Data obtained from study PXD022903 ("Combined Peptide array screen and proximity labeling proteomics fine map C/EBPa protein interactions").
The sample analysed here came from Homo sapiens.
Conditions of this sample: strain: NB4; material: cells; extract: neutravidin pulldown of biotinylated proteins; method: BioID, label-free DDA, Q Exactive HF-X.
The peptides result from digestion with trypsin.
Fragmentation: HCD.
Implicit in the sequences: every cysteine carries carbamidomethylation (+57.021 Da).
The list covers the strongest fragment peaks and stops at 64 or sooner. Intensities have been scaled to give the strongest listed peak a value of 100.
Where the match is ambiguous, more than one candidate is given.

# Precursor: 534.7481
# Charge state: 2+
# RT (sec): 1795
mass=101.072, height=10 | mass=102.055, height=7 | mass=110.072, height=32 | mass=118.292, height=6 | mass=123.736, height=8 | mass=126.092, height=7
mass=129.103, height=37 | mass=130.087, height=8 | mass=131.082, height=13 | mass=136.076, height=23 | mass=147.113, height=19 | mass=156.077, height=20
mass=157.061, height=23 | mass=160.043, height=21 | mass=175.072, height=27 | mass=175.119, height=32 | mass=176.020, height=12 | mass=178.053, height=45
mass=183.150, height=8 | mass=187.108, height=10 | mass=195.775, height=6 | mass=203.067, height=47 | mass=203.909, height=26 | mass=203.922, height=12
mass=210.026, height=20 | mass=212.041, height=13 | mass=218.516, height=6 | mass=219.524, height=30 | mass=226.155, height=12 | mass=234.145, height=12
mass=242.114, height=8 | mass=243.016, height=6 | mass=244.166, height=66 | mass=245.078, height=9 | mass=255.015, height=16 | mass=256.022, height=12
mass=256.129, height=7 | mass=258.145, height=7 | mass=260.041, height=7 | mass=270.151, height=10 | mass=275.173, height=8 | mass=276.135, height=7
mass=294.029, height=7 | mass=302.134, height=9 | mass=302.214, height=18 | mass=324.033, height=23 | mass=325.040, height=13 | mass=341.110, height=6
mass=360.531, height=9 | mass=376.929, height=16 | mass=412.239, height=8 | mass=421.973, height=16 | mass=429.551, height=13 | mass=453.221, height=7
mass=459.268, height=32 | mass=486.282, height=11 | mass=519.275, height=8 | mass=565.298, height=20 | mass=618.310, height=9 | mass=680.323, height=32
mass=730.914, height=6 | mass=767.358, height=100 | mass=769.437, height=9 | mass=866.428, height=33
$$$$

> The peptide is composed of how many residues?
10 amino acid residues.

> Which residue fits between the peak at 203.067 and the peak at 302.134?
Gap: 99.067 | Match: valine (V) | Residue mass: 99.068

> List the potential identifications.
SDVSDSSFPK (0.99)

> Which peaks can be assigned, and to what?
[(129.103, "y1-H2O"), (130.087, "y1-NH3"), (147.113, "y1"), (175.072, "a2"), (203.067, "b2"), (226.155, "y2-H2O"), (244.166, "y2"), (302.134, "b3"), (565.298, "y5"), (680.323, "y6"), (767.358, "y7"), (866.428, "y8")]

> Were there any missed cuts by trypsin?
The peptide contains none.